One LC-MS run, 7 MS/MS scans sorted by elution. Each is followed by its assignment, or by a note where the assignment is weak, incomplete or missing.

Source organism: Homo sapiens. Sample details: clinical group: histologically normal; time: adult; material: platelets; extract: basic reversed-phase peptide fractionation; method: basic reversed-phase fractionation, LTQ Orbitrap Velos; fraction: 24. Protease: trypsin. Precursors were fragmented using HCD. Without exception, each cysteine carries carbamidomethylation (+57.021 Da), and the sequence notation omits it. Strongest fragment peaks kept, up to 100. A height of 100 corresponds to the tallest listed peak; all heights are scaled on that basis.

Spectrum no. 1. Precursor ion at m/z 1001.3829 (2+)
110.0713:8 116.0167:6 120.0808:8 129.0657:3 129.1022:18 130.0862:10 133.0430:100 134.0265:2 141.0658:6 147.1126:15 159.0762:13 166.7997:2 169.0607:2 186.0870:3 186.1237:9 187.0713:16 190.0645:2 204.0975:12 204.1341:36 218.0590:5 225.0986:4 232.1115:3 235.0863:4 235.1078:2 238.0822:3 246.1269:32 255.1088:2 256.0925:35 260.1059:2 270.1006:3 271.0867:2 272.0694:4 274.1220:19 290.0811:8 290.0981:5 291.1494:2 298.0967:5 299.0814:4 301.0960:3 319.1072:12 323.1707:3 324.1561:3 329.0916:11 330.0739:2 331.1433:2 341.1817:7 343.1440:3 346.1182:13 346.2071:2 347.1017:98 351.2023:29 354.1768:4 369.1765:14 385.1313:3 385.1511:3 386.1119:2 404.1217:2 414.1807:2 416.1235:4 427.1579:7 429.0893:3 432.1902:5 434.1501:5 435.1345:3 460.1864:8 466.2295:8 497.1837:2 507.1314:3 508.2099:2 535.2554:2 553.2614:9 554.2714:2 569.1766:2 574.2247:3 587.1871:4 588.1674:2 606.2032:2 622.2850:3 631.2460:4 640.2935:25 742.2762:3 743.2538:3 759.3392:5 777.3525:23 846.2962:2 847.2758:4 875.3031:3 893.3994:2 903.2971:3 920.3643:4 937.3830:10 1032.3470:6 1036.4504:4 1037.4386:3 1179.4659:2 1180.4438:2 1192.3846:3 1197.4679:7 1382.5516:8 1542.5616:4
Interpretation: GECLCGQ[+0.9840]CVCHSSDFGK
Estimated confidence: high, 99%
Mass error: +1.4 ppm
Share of listed intensity explained: 73%
Organism: Homo sapiens
Residues whose order the peaks leave open: G1-E2, G6-C8
Annotated peaks: 110.07 = imm. H | 120.08 = imm. F | 129.10 = y1-H2O | 130.09 = y1-NH3 | 133.04 = imm. C(cam) | 147.11 = y1 | 159.08 = a2 | 169.06 = b2-H2O | 186.12 = y2-H2O | 187.07 = b2 | 190.06 = int. CG-CO | 204.13 = y2 | 218.06 = int. CG | 225.10 = int. HS | 232.11 = int. CV-CO | 246.13 = int. CL-CO | 260.11 = int. CV | 270.10 = int. CH-CO | 272.07 = int. EC-H2O | 274.12 = int. CL | 290.08 = int. EC | 290.10 = int. SSD | 298.10 = int. CH | 319.11 = a3 | 329.09 = b3-H2O | 331.14 = int. LCG | 347.10 = b3 | 351.20 = y3 | 385.13 = int. CHS | 427.16 = int. HSSD | 432.19 = a4 | 434.15 = int. CLC | 460.19 = b4 | 466.23 = y4 | 507.13 = int. CGQ[+0.9840]C | 535.26 = y5-H2O | 553.26 = y5 | 622.29 = y6-H2O | 640.29 = y6 | 759.34 = y7-H2O | 777.35 = y7 | 920.36 = y8-NH3 | 937.38 = y8 | 1036.45 = y9 | 1179.47 = y10-NH3 | 1382.55 = y12

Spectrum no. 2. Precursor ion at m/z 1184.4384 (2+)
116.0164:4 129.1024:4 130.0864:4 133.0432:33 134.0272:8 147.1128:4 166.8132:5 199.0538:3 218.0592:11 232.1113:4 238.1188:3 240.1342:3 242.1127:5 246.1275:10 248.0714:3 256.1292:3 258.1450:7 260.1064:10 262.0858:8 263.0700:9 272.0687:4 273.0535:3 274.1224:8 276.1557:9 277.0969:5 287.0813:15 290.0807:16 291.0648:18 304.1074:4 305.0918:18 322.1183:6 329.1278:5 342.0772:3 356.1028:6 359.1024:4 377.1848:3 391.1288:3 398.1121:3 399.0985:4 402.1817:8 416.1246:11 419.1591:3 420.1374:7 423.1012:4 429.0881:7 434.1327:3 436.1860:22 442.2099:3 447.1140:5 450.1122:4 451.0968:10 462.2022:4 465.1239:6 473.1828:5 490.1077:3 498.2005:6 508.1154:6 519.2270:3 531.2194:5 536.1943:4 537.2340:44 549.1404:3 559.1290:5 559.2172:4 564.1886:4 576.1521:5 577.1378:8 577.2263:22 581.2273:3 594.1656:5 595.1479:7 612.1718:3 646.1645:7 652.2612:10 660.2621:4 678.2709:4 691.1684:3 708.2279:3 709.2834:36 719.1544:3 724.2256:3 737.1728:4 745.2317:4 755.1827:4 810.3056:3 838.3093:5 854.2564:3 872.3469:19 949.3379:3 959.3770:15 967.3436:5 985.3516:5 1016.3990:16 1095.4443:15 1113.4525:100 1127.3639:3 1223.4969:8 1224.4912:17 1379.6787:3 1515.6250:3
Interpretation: CECGSCVCIQ[+0.9840]PGSYGDTCEK
Estimated confidence: medium, 70%
Also possible: CECGSCVCIQPGSYGDTCEK selected as M+1 - very low, 30%
Organism: Homo sapiens
Annotated peaks, assuming the first: 129.10 = y1-H2O | 130.09 = y1-NH3 | 133.04 = a1 | 147.11 = y1 | 218.06 = int. CG | 232.11 = int. CV-CO | 242.11 = int. PGS | 246.13 = int. CI-CO | 248.07 = int. SC | 258.15 = y2-H2O | 260.11 = int. CV | 262.09 = a2 | 272.07 = b2-H2O | 274.12 = int. CI | 276.16 = y2 | 287.08 = int. CGS-H2O | 290.08 = b2 | 305.09 = int. CGS | 391.13 = int. TCE | 419.16 = y3-NH3 | 420.14 = int. CVC | 434.13 = int. ECGS | 436.19 = y3 | 450.11 = b3 | 462.20 = int. PGSYG | 465.12 = int. CGSC | 519.23 = y4-H2O | 537.23 = y4 | 576.15 = b5-H2O | 577.23 = int. PGSYGD | 594.17 = b5 | 652.26 = y5 | 709.28 = y6 | 872.35 = y7 | 959.38 = y8 | 1016.40 = y9 | 1095.44 = y10-H2O | 1113.45 = y10 | 1224.49 = y11-H2O

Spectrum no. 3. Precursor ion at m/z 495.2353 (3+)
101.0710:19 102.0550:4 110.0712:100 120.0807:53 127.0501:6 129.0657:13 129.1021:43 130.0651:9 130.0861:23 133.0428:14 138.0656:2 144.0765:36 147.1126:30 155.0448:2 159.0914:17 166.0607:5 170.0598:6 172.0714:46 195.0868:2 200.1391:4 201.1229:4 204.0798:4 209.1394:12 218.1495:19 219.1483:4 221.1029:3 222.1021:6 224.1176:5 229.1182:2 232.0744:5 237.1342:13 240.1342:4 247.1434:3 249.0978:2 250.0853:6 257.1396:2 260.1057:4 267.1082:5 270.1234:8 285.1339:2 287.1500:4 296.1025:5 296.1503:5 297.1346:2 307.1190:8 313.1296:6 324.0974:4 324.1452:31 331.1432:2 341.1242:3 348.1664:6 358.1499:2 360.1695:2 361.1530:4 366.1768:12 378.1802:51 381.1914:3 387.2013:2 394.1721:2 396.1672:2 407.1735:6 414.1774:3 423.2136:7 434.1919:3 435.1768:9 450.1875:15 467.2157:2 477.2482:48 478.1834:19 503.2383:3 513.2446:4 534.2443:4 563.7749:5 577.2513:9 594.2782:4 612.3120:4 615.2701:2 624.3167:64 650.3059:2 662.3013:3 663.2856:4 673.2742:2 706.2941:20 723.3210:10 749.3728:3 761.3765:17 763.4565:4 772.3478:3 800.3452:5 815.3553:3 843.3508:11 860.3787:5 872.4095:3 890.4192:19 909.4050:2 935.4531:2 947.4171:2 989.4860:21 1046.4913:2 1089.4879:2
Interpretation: [+43.0058]-QWHVEHFVCAK
Estimated confidence: high, 99%
Mass error: +1.0 ppm
Share of listed intensity explained: 83%
Residues whose order the peaks leave open: none
Annotated peaks: 101.07 = imm. Q | 102.06 = imm. E | 110.07 = imm. H | 120.08 = imm. F | 129.10 = y1-H2O | 130.09 = y1-NH3 | 133.04 = imm. C(cam) | 144.08 = a1 | 147.11 = y1 | 159.09 = imm. W | 172.07 = b1 | 200.14 = y2-H2O | 201.12 = y2-NH3 | 204.08 = int. CA-CO | 209.14 = int. HV-CO | 218.15 = y2 | 219.15 = int. FV-CO | 229.12 = int. VE | 232.07 = int. CA | 237.13 = int. HV | 247.14 = int. FV | 249.10 = int. EH-H2O | 257.14 = int. HF-CO | 260.11 = int. VC | 267.11 = int. EH | 285.13 = int. HF | 296.15 = int. WH-CO | 324.15 = int. WH | 331.14 = int. VCA | 341.12 = b2-NH3 | 348.17 = int. HVE-H2O | 358.15 = b2 | 360.17 = y3-H2O | 361.15 = y3-NH3 | 366.18 = int. HVE | 378.18 = y3 | 381.19 = y6++ | 396.17 = int. EHF-H2O | 407.17 = int. FVC | 414.18 = int. EHF | 423.21 = int. WHV | 467.22 = a3 | 477.25 = y4 | 478.18 = b3-NH3 | 503.24 = int. HVEH | 513.24 = int. VEHF | 563.77 = y9++ | 577.25 = b4-NH3 | 594.28 = b4 | 624.32 = y5 | 706.29 = b5-NH3 | 723.32 = b5 | 761.38 = y6 | 843.35 = b6-NH3 | 860.38 = b6 | 872.41 = y7-H2O | 890.42 = y7 | 989.49 = y8 | 1089.49 = b8-NH3

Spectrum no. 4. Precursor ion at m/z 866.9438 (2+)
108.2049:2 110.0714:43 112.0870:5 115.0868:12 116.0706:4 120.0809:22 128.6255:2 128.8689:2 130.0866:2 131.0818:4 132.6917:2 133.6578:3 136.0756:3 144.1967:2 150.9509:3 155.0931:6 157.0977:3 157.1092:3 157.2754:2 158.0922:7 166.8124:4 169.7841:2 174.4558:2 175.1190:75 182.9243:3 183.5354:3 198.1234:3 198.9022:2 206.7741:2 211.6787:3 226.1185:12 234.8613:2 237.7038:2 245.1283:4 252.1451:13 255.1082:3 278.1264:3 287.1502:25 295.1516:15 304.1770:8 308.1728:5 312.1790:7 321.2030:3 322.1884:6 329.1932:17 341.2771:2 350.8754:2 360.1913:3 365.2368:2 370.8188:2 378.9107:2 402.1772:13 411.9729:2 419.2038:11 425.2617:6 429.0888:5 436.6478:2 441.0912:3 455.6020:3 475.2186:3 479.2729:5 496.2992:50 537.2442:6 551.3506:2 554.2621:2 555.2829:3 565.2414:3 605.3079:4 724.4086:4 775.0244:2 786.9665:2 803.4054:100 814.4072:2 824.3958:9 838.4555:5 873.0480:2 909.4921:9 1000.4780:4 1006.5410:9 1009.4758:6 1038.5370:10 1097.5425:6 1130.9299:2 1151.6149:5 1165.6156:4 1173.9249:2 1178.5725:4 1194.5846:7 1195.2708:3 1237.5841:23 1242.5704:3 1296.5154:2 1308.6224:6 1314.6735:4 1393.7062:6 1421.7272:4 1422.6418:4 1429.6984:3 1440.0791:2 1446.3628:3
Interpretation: FRDYLEANIDAIHR
Estimated confidence: high, 99%
Mass error: +2.2 ppm
Share of listed intensity explained: 52%
Organism: Homo sapiens
Residues whose order the peaks leave open: F1-R2, I9-D10
Annotated peaks: 110.07 = imm. H | 112.09 = imm. R-NH3 | 120.08 = imm. F | 136.08 = imm. Y | 157.11 = y1-H2O | 158.09 = y1-NH3 | 175.12 = y1 | 287.15 = b2-NH3 | 295.15 = y2-NH3 | 304.18 = b2 | 312.18 = y2 | 322.19 = int. AIH | 402.18 = b3-NH3 | 419.20 = b3 | 425.26 = y3 | 479.27 = y4-NH3 | 496.30 = y4 | 565.24 = b4-NH3 | 724.41 = y6 | 824.40 = b6 | 838.46 = y7 | 909.49 = y8 | 1009.48 = b8 | 1038.54 = y9 | 1151.61 = y10 | 1237.58 = b10 | 1308.62 = b11 | 1314.67 = y11 | 1429.70 = y12

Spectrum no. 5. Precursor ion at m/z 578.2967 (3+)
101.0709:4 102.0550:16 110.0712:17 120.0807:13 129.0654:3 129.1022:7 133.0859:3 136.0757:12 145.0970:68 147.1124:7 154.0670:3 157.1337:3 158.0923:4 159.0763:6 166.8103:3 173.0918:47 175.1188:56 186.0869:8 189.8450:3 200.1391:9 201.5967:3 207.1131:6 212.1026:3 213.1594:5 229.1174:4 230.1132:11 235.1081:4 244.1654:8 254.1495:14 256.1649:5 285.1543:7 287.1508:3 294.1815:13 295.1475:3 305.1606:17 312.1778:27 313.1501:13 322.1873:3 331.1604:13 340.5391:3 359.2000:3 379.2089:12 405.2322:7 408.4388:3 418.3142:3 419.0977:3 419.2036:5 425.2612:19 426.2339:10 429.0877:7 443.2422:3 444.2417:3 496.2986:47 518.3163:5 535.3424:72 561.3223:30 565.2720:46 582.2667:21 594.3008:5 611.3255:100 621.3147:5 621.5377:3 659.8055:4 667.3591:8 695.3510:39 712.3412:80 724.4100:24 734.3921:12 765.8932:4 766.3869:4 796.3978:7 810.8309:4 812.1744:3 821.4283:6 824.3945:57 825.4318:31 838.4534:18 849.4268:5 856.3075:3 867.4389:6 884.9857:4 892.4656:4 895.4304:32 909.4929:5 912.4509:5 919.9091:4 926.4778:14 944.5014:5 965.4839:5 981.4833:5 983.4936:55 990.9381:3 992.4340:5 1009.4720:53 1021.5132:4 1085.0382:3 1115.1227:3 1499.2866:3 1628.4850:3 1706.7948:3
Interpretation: FRDYLEANIDAIHR
Estimated confidence: high, 99%
Mass error: -0.6 ppm
Share of listed intensity explained: 45%
Organism: Homo sapiens
Residues whose order the peaks leave open: F1-D3
Annotated peaks: 102.06 = imm. E | 110.07 = imm. H | 120.08 = imm. F | 136.08 = imm. Y | 158.09 = y1-NH3 | 175.12 = y1 | 186.09 = int. AN | 229.12 = int. ID | 287.15 = b2-NH3 | 295.15 = y2-NH3 | 312.18 = y2 | 322.19 = int. AIH | 419.20 = b3 | 425.26 = y3 | 496.30 = y4 | 582.27 = b4 | 594.30 = y5-NH3 | 611.33 = y5 | 667.36 = a5 | 695.35 = b5 | 724.41 = y6 | 796.40 = a6 | 821.43 = y7-NH3 | 824.39 = b6 | 838.45 = y7 | 867.44 = a7 | 892.47 = y8-NH3 | 895.43 = b7 | 909.49 = y8 | 981.48 = a8 | 1009.47 = b8 | 1021.51 = y9-NH3

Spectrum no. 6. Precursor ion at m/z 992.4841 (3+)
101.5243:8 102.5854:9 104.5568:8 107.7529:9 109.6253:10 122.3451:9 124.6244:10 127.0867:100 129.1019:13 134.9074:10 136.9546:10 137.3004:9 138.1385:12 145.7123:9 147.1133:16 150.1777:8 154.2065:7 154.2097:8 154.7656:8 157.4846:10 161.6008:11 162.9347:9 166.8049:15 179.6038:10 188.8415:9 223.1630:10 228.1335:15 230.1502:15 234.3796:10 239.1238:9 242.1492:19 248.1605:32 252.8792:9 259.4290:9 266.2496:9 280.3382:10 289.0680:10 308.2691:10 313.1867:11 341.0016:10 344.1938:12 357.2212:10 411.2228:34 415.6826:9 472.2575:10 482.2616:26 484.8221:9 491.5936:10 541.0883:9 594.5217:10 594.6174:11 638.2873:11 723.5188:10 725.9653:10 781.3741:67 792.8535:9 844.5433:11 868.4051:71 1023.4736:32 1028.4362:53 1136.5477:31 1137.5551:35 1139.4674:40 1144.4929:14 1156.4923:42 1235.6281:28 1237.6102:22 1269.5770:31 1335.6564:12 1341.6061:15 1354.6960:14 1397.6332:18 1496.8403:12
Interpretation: VQELGHGCAALVTK[+43.0058]AGALQCSPSDAYTK
Estimated confidence: high, 99%
Mass error: +0.9 ppm
Share of listed intensity explained: 51%
Organism: Homo sapiens
Residues whose order the peaks leave open: V1-Q2, E3-A10, T13-A15, G16-A17, P22-D24
Annotated peaks: 129.10 = y1-H2O | 147.11 = y1 | 228.13 = b2 | 230.15 = y2-H2O | 242.15 = int. LQ | 248.16 = y2 | 313.19 = int. ALQ | 344.19 = int. TK[+43.0058]A | 411.22 = y3 | 482.26 = y4 | 781.37 = y7 | 868.41 = y8 | 1023.47 = b10 | 1028.44 = y9 | 1136.55 = b11 | 1137.56 = b22-H2O++ | 1139.47 = y10-NH3 | 1156.49 = y10 | 1235.63 = b12 | 1269.58 = y11 | 1397.63 = y13

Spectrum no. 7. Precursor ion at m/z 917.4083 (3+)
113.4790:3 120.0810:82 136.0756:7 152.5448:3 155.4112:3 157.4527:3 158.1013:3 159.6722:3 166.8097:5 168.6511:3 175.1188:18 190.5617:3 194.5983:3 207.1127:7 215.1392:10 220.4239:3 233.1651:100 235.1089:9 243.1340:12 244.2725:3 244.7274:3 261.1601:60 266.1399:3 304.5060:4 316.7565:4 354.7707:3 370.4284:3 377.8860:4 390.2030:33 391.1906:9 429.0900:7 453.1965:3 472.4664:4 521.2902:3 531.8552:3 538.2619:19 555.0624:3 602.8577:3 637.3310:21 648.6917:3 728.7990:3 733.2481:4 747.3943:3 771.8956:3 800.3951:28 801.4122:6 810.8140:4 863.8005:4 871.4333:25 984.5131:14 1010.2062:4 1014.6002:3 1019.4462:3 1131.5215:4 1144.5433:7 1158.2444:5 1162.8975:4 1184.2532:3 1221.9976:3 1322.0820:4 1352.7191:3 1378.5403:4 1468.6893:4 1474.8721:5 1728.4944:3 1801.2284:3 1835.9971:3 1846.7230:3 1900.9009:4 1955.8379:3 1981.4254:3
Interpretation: FLELNSEQN[+0.9840]HDDYCLAYVFTDR
Estimated confidence: very low, 35%
Also possible: FLELN[+0.9840]SEQNHDDYCLAYVFTDR - very low, 30%; FLELNSEQ[+0.9840]NHDDYCLAYVFTDR - very low, 20%; something unlisted - very low, 15%
Organism: Homo sapiens
Annotated peaks, assuming the first: 120.08 = imm. F | 136.08 = imm. Y | 175.12 = y1 | 207.11 = int. AY-CO | 215.14 = int. LE-CO | 233.17 = a2 | 235.11 = int. AY | 243.13 = int. LE | 261.16 = b2 | 390.20 = b3 | 391.19 = y3 | 538.26 = y4 | 637.33 = y5 | 800.40 = y6 | 871.43 = y7 | 984.51 = y8 | 1144.54 = y9